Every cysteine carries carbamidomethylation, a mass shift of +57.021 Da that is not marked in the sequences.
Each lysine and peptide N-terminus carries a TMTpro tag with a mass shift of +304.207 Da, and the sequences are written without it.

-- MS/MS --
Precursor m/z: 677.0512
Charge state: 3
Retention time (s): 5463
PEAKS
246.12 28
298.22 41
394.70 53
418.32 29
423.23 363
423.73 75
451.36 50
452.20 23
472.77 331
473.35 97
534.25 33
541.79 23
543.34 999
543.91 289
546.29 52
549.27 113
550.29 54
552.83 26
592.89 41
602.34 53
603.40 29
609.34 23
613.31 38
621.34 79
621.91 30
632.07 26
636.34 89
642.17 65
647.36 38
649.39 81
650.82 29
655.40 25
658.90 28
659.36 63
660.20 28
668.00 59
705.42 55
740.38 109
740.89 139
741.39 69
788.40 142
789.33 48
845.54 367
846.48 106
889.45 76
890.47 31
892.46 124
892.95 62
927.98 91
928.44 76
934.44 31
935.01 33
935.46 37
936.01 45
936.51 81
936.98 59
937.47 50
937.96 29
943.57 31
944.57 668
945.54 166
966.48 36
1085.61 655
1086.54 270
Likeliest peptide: LQELGVPVTWEQVAR
ID confidence: very strong, 99%
Not ruled out: none in contention
Modified residues: only the fixed ones; Formula: C86[13C]7H150N22[15N]2O26; Monoisotopic mass: 2028.1329 Da; Intensity explained: 66%; Backbone bonds with an ion: 10 of 14; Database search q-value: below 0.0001; Source protein: Putative metal-dependent phosphoesterases (PHP family) (KY5_5268, A0A291QFJ5); Protein positions: 108-122; Observed mass: 2028.132 Da
Fragment assignments: y9^2 = 543.34, b6 = 944.57, y9 = 1085.61, b5 = 845.54, b5^2 = 423.23, b6^2 = 472.77, y9 iso1 = 1086.54, b6 iso1 = 945.54, y6 = 788.40, b13^2 = 892.46, b5 iso1 = 846.48, y4 = 473.35, b14^2 = 927.98, y7 = 889.45, y5 = 602.34, b2 = 546.29, y6 iso1 = 789.33, y10^2 = 592.89, a3 = 647.36, y7 iso1 = 890.47, b1 = 418.32, y2 = 246.12

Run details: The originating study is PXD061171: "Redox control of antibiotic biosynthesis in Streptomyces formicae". This sample is of Streptomyces formicae origin. Sample details: material: whole-cell biomass; medium: SFM agar; time: 5 days growth. Digestion protease: trypsin. Precursors were fragmented using CID; instrument: Orbitrap Eclipse. Fragment tolerance: 0.5 m/z.